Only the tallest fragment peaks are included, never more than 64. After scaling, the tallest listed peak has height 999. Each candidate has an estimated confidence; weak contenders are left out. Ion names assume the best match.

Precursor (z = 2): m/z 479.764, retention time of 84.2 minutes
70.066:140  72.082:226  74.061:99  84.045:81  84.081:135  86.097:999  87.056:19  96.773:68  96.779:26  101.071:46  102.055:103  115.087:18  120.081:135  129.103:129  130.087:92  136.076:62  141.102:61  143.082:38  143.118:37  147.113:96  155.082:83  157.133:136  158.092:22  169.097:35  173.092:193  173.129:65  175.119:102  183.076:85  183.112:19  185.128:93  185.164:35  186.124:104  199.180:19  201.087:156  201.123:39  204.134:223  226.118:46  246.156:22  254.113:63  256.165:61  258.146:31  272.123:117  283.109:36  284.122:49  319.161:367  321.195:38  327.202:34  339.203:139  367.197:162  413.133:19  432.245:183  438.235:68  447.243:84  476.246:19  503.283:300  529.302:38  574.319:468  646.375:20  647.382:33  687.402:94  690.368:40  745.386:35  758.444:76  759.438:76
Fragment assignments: 147.113: y1; 319.161: y2; 432.245: y3; 503.283: y4; 574.319: y5; 687.402: y6; 758.444: y7; 201.087: b2; 272.123: b3; 129.103: y1-H2O; 130.087: y1-NH3; 183.076: b2-H2O; 254.113: b3-H2O; 367.197: b4-H2O; 438.235: b5-H2O; 102.055: a1; 173.092: a2; 115.087: internal-AA-CO; 143.082: internal-AA; 157.133: internal-AL-CO; 185.128: internal-AL; 256.165: internal-AAL; 327.202: internal-AALA; 84.045: immonium E-H2O; 84.081: immonium K-NH3; 86.097: immonium L/I
Leading candidate: EAALAAID(cam)K 75%

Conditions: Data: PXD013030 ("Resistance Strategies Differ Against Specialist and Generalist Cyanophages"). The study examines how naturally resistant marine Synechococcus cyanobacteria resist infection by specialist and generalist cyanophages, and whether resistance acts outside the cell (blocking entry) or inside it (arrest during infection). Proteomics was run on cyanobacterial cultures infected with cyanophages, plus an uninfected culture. Conditions of this sample: organism: Synechococcus; treatment: cyanophage infection. Enzyme used for proteolysis: trypsin. Instrument = Q Exactive; fragmentation = HCD.